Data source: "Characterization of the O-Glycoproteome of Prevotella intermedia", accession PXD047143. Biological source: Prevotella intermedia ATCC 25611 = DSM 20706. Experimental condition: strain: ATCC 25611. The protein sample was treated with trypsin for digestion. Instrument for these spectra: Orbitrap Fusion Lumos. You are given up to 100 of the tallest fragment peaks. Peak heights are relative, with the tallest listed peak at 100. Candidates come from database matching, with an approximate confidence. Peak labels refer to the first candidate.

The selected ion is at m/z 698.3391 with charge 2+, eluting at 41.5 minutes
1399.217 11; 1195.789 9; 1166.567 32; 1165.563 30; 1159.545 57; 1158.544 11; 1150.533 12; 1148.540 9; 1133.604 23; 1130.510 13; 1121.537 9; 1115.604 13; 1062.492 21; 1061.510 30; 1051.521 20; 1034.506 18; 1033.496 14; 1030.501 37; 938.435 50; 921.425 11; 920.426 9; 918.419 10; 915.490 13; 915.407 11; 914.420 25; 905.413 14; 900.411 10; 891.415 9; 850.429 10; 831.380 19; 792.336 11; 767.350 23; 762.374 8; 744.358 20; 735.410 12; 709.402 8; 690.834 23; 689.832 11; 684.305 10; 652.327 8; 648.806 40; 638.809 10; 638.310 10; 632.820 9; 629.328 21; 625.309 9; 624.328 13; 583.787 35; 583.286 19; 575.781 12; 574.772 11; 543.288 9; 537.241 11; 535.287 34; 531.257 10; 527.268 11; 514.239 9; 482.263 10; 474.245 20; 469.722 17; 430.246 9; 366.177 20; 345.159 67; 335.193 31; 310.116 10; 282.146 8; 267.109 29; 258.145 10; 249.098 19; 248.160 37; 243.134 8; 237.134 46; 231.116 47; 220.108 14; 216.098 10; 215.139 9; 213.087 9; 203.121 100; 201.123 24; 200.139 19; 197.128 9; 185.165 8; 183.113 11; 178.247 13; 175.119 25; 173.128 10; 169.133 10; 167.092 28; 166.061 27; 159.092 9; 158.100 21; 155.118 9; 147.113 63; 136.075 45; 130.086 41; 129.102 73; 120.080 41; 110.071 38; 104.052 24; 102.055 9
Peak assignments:
a2 203.121
y1-H2O 129.102
b3 345.159
y1 147.113
y7 938.435
b2 231.116
y1-NH3 130.086
imm F 120.080
imm H 110.071
y2 248.160
y9 isotope 1166.567
y3 335.193
y9 1165.563
b7 914.420
imm M 104.052
b6 767.350
y5 629.328
y8 1051.521
y6 744.358
y9²⁺ 583.286
y7²⁺ 469.722
a5 624.328
b9-H2O 1130.510
NLH[Carbamidomethyl]D internal 537.241
prec-NH3²⁺ 689.832
H[Carbamidomethyl]D internal 310.116
y4 482.263
y10²⁺ 632.820
y7-H2O 920.426
b5 652.327
Candidates, best first:
* MVNLH[Carbamidomethyl]DFFSTK - good
PTMs: carbamidomethylation on H5; Calculated monoisotopic mass: 1394.6653 Da; Precursor error: -1.2 ppm; Matched intensity: 45%; Neutral mass: 1394.664 Da